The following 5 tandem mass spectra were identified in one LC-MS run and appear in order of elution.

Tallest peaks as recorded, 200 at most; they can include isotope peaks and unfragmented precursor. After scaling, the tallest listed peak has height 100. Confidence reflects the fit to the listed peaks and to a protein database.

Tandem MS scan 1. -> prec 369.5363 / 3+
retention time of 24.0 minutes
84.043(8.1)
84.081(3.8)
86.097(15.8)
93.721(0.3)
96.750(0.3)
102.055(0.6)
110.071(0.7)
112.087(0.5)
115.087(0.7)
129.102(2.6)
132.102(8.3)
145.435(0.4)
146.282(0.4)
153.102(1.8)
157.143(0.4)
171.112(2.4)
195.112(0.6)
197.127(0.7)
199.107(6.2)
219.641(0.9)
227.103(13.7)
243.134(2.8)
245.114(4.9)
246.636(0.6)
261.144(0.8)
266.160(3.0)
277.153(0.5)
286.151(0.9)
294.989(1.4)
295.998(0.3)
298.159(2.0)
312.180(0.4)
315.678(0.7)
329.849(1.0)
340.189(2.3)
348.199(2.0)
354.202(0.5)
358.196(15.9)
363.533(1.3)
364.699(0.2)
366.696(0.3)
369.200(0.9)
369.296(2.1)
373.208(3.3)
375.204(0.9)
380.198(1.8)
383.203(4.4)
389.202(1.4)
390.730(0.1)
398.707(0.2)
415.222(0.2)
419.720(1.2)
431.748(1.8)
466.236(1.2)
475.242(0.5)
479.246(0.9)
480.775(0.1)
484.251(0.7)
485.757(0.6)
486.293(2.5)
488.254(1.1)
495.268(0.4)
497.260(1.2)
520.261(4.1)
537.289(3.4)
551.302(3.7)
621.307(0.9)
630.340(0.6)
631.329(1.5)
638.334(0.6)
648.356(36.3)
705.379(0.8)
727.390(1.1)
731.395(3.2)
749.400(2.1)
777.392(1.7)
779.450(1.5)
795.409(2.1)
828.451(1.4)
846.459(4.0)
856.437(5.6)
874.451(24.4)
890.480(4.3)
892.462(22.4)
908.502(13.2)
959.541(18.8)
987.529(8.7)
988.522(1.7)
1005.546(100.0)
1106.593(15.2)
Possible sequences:
1) TPERHKPEL - 0.99
Modifications: none | Molecular formula: C48H79N15O15 | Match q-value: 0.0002 | From protein: HAUS augmin-like complex subunit 6 (HAUS6, Q7Z4H7) | Protein's organism: Homo sapiens | Order not fixed by the main ion series: none
Peak annotations: 84.043 -> imm(E-H2O); 84.081 -> imm(K-NH3); 86.097 -> imm(L/I); 102.055 -> imm(E); 110.071 -> imm(H); 112.087 -> imm(R-NH3); 132.102 -> y(1)+; 171.112 -> a(2)+; 199.107 -> b(2)+; 227.103 -> PE internal; 243.134 -> y(2)-H2O+; 261.144 -> y(2)+; 266.160 -> HK internal; 286.151 -> ER internal; 312.180 -> y(5)++; 340.189 -> y(3)-H2O+; 358.196 -> y(3)+; 363.533 -> prec-H2O+++; 366.696 -> b(6)-NH3++; 375.204 -> b(6)++; 383.203 -> PER internal; 415.222 -> b(7)-NH3++; 466.236 -> b(4)-H2O+; 479.246 -> b(8)-H2O++; 484.251 -> b(4)+; 486.293 -> y(4)+; 488.254 -> b(8)++; 520.261 -> PERH internal; 551.302 -> ERHK internal; 621.307 -> b(5)+; 648.356 -> PERHK internal; 731.395 -> b(6)-H2O+; 749.400 -> b(6)+; 779.450 -> y(6)+; 828.451 -> b(7)-H2O+; 846.459 -> b(7)+; 890.480 -> y(7)-H2O+; 908.502 -> y(7)+; 987.529 -> y(8)-H2O+; 1005.546 -> y(8)+; 1106.593 -> prec+

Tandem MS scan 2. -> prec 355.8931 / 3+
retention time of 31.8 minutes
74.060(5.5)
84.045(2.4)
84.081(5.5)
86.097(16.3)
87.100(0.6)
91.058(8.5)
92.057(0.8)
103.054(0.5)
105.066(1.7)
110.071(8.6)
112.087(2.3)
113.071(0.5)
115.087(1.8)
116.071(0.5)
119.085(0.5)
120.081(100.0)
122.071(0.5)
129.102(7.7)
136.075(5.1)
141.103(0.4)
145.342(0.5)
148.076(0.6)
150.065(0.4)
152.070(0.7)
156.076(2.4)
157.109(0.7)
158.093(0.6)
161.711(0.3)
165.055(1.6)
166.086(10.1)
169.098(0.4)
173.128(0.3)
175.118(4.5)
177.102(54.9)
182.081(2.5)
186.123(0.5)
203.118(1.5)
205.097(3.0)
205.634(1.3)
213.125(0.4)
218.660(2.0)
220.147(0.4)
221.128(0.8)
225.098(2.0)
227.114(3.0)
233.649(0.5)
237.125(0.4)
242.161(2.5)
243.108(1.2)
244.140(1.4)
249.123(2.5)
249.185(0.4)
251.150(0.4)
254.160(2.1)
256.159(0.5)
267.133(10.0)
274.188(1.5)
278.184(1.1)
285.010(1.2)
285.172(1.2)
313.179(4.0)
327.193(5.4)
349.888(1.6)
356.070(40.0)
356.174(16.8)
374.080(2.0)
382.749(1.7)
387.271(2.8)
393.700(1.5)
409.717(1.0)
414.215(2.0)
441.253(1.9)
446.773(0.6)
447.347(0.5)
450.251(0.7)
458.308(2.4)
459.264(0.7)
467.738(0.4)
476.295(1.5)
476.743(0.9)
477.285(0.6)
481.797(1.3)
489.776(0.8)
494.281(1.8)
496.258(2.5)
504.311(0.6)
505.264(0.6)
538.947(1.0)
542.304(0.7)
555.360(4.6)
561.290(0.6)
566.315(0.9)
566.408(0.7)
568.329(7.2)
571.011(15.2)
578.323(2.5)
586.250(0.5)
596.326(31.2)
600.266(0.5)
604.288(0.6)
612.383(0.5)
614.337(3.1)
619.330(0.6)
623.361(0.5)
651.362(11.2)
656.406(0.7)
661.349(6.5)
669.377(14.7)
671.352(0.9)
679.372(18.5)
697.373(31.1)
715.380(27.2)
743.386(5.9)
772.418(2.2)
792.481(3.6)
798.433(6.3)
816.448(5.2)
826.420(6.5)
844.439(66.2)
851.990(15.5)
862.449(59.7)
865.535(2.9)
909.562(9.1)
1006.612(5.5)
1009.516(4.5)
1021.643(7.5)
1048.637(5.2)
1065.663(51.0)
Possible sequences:
1) RPRTPALVR - 0.90
Modifications: none | Molecular formula: C46H84N18O11 | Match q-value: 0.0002 | From protein: Endoglin (ENG, P17813) | Protein's organism: Homo sapiens | Order not fixed by the main ion series: none
Peak annotations: 74.060 -> imm(T); 86.097 -> imm(L/I); 87.100 -> imm(L/I) isotope; 112.087 -> imm(R-NH3); 157.109 -> y(1)-H2O+; 158.093 -> y(1)-NH3+; 175.118 -> y(1)+; 205.634 -> b(3)++; 254.160 -> b(2)+; 256.159 -> b(4)++; 274.188 -> y(2)+; 278.184 -> y(5)++; 349.888 -> prec-H2O+++; 387.271 -> y(3)+; 446.773 -> y(8)-NH3++; 458.308 -> y(4)+; 494.281 -> b(4)-NH3+; 555.360 -> y(5)+; 656.406 -> y(6)+; 792.481 -> b(7)+; 909.562 -> y(8)+; 1065.663 -> prec+

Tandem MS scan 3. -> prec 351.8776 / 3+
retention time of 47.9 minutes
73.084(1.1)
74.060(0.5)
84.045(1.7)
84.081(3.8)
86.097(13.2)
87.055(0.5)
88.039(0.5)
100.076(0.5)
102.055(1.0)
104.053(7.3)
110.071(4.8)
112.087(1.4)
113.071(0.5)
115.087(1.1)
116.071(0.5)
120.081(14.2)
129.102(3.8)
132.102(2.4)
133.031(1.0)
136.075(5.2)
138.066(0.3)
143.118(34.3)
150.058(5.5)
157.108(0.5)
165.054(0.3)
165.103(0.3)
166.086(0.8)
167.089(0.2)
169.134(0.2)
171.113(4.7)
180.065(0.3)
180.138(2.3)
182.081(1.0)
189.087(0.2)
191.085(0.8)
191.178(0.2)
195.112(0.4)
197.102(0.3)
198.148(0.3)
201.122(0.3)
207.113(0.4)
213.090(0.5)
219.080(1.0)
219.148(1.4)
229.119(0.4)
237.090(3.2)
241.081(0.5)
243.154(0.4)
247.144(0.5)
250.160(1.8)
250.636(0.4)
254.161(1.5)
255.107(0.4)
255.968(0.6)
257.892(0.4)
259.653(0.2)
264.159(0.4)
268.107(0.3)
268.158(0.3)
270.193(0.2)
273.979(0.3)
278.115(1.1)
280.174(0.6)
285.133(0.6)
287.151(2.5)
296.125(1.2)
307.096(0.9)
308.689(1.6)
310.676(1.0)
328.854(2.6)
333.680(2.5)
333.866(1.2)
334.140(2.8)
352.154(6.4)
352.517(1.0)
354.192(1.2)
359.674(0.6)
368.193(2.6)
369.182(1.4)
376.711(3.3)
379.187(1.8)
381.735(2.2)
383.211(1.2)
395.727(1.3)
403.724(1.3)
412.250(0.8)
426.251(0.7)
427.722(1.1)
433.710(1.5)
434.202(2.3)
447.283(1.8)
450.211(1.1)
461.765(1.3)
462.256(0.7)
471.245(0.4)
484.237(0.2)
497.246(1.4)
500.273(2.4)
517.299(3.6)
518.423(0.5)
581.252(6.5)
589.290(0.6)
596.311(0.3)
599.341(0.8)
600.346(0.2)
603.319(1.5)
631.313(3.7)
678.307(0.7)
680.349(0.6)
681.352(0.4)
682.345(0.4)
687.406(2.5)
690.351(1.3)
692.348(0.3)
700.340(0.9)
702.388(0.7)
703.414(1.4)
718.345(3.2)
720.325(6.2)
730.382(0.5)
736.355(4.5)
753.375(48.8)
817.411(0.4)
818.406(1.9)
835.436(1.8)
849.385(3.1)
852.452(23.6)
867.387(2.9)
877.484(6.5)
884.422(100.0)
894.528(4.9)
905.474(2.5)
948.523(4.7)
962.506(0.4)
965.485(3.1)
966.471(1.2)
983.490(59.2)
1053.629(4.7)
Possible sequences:
1) RPENVRVAI - 0.90
Modifications: none | Molecular formula: C45H80N16O13 | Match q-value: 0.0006 | From protein: Insulin-degrading enzyme (IDE, P14735) | Protein's organism: Homo sapiens | Order not fixed by the main ion series: R1-P2, E3-N4, V7-A8
Peak annotations: 84.045 -> imm(E-H2O); 86.097 -> imm(L/I); 87.055 -> imm(N); 102.055 -> imm(E); 112.087 -> imm(R-NH3); 132.102 -> y(1)+; 254.161 -> b(2)+; 376.711 -> b(6)++; 461.765 -> b(8)++; 497.246 -> b(4)+; 596.311 -> b(5)+

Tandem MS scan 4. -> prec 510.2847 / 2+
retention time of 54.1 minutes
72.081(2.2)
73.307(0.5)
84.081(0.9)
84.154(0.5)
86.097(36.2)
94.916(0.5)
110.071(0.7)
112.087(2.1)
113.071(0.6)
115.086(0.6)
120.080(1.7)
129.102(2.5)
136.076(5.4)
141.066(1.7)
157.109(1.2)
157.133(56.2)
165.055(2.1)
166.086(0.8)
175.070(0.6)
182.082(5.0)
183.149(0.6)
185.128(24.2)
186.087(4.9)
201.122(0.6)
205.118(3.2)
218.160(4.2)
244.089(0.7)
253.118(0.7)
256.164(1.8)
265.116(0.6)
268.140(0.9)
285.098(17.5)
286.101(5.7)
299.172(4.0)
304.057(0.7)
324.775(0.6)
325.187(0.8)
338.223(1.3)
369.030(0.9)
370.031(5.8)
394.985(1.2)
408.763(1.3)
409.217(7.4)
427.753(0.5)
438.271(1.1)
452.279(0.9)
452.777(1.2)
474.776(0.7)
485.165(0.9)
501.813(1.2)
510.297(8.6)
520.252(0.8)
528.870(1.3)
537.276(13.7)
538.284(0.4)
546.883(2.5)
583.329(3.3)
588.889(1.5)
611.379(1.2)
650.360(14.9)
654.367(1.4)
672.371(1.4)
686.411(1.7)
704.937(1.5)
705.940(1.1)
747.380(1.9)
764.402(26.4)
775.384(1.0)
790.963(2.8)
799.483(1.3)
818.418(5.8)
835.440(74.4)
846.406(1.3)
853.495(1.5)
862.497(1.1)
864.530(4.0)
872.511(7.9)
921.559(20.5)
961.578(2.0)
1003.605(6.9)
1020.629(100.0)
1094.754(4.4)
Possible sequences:
1) AIANLQRAY - 0.99
Modifications: none | Molecular formula: C45H74N14O13 | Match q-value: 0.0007 | From protein: E3 ubiquitin-protein ligase CHIP (STUB1, Q9UNE7) | Protein's organism: Homo sapiens | Order not fixed by the main ion series: A1-I2
Peak annotations: 86.097 -> imm(L/I); 112.087 -> imm(R-NH3); 136.076 -> imm(Y); 157.133 -> a(2)+; 182.082 -> y(1)+; 185.128 -> b(2)+; 186.087 -> AN internal; 253.118 -> y(2)+; 256.164 -> b(3)+; 299.172 -> IAN internal; 409.217 -> y(3)+; 520.252 -> y(4)-NH3+; 537.276 -> y(4)+; 538.284 -> y(4)+ isotope; 650.360 -> y(5)+; 747.380 -> y(6)-NH3+; 764.402 -> y(6)+; 818.418 -> y(7)-NH3+; 835.440 -> y(7)+

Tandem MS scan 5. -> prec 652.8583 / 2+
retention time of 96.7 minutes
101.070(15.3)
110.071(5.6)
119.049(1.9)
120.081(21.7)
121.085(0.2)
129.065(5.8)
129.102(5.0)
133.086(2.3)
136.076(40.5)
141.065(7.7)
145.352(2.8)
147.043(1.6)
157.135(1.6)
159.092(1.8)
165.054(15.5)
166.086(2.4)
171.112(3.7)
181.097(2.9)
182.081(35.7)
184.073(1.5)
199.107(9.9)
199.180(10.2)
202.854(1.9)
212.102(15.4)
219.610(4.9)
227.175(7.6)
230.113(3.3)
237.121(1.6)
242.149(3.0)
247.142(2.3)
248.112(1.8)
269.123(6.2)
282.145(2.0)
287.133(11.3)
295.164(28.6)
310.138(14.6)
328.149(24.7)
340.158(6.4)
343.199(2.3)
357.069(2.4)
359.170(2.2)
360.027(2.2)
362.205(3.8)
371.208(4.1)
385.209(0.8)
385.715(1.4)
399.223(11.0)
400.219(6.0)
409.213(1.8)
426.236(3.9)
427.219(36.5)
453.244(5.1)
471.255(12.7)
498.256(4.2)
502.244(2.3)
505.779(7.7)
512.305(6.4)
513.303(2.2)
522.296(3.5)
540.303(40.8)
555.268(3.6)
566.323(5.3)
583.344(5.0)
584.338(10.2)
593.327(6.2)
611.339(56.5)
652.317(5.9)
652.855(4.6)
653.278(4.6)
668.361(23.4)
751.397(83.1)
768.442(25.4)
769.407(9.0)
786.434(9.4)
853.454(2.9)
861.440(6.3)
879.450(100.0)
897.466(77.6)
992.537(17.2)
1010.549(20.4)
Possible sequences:
1) PTEVLAGTQLLY - 0.99
Modifications: none | Molecular formula: C60H97N13O19 | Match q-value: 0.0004 | From protein: Tribbles homolog 3 (TRIB3, Q96RU7) | Protein's organism: Homo sapiens | Order not fixed by the main ion series: P1-T2
Peak annotations: 101.070 -> imm(Q); 129.065 -> AG internal; 136.076 -> imm(Y); 171.112 -> a(2)+; 181.097 -> b(2)-H2O+; 182.081 -> y(1)+; 199.107 -> b(2)+; 199.180 -> LL-CO internal; 212.102 -> TQ-H2O internal; 227.175 -> LL internal; 230.113 -> TQ internal; 242.149 -> QL internal; 269.123 -> GTQ-H2O internal; 287.133 -> GTQ internal; 295.164 -> y(2)+; 310.138 -> b(3)-H2O+; 328.149 -> b(3)+; 343.199 -> TQL internal; 399.223 -> a(4)+; 400.219 -> GTQL internal; 427.219 -> b(4)+; 512.305 -> a(5)+; 522.296 -> b(5)-H2O+; 540.303 -> b(5)+; 583.344 -> a(6)+; 593.327 -> b(6)-H2O+; 611.339 -> b(6)+; 652.855 -> prec++; 668.361 -> b(7)+; 751.397 -> b(8)-H2O+; 769.407 -> b(8)+; 879.450 -> b(9)-H2O+; 897.466 -> b(9)+; 992.537 -> b(10)-H2O+; 1010.549 -> b(10)+

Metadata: The biological source of the sample is Homo sapiens. Sample details: extract: MHC class I immunoprecipitated peptides. The samples were not digested with a protease. Spectrometer: orbitrap.